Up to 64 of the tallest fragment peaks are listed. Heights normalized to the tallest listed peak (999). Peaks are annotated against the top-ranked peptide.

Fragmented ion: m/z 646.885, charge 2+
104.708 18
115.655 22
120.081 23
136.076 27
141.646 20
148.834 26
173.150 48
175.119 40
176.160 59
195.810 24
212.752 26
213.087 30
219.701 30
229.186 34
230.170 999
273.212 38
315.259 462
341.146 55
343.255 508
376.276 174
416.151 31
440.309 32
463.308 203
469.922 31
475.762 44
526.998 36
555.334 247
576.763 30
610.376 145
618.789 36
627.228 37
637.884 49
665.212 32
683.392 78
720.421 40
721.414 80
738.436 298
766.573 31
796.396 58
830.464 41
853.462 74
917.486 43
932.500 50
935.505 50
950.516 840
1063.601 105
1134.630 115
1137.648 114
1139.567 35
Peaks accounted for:
m/z 376.276: y1+ +K[+229.1629]
m/z 463.308: y2+ +S
m/z 610.376: y3+ +F
m/z 738.436: y4+ +Q
m/z 853.462: y5+ +D
m/z 950.516: y6+ +P
m/z 475.762: y6++
m/z 343.255: b1+ +[+229.1629]-L
m/z 440.309: b2+ +P
m/z 555.334: b3+ +D
m/z 683.392: b4+ +Q
m/z 830.464: b5+ +F
m/z 917.486: b6+ +S
m/z 720.421: y4-H2O+
m/z 721.414: y4-NH3+
m/z 932.500: y6-H2O+
m/z 315.259: a1+
m/z 637.884: precursor-H2O++
m/z 213.087: internal-PD
m/z 341.146: internal-PDQ
m/z 120.081: immonium F
m/z 230.170: whole tag
Candidate: [+229.1629]-LPDQFSK[+229.1629] 0.99
PTMs: a TMT 6/10/11-plex tag on the N-terminus and a TMT 6/10/11-plex tag on K7
Molecular formula: C54[13C]8H99N11[15N]2O16
Share of listed intensity explained: 80%
Cleavages seen: 6 of 6
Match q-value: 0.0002
Protein: Rap guanine nucleotide exchange factor 6 (RAPGEF6, A0A8C0SGK1)
Protein positions: 811-817
Taxon: Canis lupus
Order taken from the database: none

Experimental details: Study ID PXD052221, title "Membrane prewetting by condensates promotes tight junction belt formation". Organism: Canis lupus familiaris. Sample details: strain: MDCK-II. Peptides were generated by digestion with trypsin. The peptides were measured on Orbitrap Fusion Lumos.